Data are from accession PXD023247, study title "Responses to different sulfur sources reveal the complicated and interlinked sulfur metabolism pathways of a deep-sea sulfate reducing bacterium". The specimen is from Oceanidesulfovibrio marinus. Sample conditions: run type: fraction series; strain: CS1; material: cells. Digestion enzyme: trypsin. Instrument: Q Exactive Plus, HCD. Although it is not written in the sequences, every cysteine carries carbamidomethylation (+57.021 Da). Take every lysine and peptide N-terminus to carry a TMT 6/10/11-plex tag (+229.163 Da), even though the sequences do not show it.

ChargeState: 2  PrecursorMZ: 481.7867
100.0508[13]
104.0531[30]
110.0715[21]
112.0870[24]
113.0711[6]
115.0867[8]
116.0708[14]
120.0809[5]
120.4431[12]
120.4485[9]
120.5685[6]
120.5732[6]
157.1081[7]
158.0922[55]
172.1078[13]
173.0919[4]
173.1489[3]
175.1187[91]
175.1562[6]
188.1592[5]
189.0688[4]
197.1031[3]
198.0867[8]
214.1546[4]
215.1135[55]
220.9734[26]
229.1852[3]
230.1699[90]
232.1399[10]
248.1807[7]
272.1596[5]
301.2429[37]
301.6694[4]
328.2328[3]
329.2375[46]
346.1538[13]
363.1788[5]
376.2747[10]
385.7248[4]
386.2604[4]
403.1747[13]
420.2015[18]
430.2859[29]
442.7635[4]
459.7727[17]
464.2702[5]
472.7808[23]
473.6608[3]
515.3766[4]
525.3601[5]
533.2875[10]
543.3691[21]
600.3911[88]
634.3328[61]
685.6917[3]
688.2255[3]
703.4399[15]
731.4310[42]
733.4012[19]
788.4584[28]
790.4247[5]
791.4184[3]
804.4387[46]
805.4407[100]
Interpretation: VTLGMGR
Confidence in the match: 99%
Formula: C38[13C]4H76N11[15N]O11S | Monoisotopic mass: 961.5582 Da | Matched intensity: 67% | Bonds covered: 6 of 6 | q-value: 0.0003 | Protein: Tripartite tricarboxylate transporter substrate binding protein (DQK91_20505, A0A6P1ZAL9) | Protein positions: 153-159 | Species: Oceanidesulfovibrio marinus | Measured neutral mass: 961.559 Da
Fragment matches: Imm-M at 104.0531, Imm-R-NH3 at 112.0870, y1-H2O+ at 157.1081, y1-NH3+ at 158.0922, y1+ at 175.1187, internal GM at 189.0688, y2-NH3+ at 215.1135, intact tag at 230.1699, y2+ at 232.1399, internal TLG at 272.1596, a1+ at 301.2429, b1+ at 329.2375, y3-NH3+ at 346.1538, y3+ at 363.1788, y4-NH3+ at 403.1747, y4+ at 420.2015, b2+ at 430.2859, precursor-H2O++ at 472.7808, a3+ at 515.3766, b3-H2O+ at 525.3601, y5+ at 533.2875, b3+ at 543.3691, b4+ at 600.3911, y6+ at 634.3328, a5+ at 703.4399, b5+ at 731.4310, b6+ at 788.4584